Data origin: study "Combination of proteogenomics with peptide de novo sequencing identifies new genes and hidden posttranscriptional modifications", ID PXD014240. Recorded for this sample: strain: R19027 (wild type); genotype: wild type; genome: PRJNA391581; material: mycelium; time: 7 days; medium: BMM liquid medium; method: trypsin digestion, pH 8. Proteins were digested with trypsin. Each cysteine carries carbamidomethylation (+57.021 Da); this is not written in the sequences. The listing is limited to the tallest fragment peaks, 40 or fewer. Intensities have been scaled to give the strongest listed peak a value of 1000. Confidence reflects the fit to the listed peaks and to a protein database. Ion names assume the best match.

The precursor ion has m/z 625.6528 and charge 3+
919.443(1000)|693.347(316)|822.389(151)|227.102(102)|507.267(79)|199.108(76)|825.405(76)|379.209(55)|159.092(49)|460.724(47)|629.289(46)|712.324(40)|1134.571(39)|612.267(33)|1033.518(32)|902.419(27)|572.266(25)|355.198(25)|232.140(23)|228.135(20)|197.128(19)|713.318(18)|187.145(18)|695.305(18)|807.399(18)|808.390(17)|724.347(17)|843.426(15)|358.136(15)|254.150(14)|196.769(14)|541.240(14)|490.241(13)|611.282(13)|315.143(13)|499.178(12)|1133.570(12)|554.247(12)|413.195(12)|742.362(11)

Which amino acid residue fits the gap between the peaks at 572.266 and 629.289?
Observed difference: 57.023. Matching residue: glycine (G). Residue mass: 57.021.

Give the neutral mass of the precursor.
1873.937 Da, obtained as 3 × (m/z − 1.00728).

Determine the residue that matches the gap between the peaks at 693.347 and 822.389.
The gap amounts to 129.042; the matching residue is glutamate (E) at residue mass 129.043.

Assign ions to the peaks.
{"y2 +GR": 232.140, "y3 +F": 379.209, "y4 +Q": 507.267, "y5 +W": 693.347, "y6 +E": 822.389, "y7 +P": 919.443, "y9 +TL": 1133.570, "b2 +IN": 228.135, "b5 +DQT": 572.266, "b6 +G": 629.289, "b8 +IT": 843.426, "y4-17": 490.241, "y7-17": 902.419, "b6-18": 611.282, "b6-17": 612.267, "b8-18": 825.405, "int. PE-28": 199.108, "int. PE": 227.102, "int. WQ": 315.143, "int. NDQ": 358.136, "int. PEWQ": 541.240, "W immonium": 159.092}

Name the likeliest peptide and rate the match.
INDQTGITLPEWQFGR
ID confidence: 99%
Close rivals: none in contention

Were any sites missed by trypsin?
No missed sites.

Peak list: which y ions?
y2, y3, y4, y5, y6, y7 and y9.

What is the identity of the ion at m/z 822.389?
The signal at m/z 822.389 corresponds to y6, namely the last 6 residues (EWQFGR), charge 1+.

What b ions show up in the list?
b2, b5, b6 and b8.